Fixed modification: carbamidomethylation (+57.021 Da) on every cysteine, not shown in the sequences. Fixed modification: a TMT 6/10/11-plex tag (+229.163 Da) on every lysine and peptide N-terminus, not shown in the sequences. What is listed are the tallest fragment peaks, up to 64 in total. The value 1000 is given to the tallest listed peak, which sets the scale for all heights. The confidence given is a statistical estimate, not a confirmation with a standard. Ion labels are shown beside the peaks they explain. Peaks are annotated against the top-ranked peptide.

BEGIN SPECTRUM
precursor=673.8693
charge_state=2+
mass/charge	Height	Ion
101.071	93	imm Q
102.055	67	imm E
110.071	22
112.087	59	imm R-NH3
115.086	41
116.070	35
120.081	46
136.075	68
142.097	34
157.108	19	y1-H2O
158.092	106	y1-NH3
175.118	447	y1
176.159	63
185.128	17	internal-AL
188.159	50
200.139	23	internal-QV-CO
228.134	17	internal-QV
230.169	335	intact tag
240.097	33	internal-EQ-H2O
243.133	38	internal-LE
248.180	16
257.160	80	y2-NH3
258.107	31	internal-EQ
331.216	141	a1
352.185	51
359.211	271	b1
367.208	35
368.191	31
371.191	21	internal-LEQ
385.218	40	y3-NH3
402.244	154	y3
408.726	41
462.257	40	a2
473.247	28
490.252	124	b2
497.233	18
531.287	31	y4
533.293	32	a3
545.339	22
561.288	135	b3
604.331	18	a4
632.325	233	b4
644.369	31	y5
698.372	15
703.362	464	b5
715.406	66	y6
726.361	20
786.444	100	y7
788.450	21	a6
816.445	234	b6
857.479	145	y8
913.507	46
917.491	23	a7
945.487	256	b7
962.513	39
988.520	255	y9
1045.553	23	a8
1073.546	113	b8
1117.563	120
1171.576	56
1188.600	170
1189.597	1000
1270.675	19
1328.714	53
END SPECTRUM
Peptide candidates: {"EMAAALEQVR": "99%"}
Modifications: only the fixed ones; Molecular formula: C54[13C]4H100N15[15N]O18S; Calculated mass: 1345.7227 Da; Error: +1.0 ppm; Explained intensity: 67%; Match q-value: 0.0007; Observed mass: 1345.724 Da

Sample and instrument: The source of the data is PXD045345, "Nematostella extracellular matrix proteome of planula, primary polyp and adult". Biological source: Nematostella vectensis. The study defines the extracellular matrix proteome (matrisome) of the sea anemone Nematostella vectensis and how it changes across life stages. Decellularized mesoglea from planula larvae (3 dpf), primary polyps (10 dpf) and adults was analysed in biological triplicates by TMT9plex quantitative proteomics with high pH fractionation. Protease: trypsin. MS used: Q Exactive.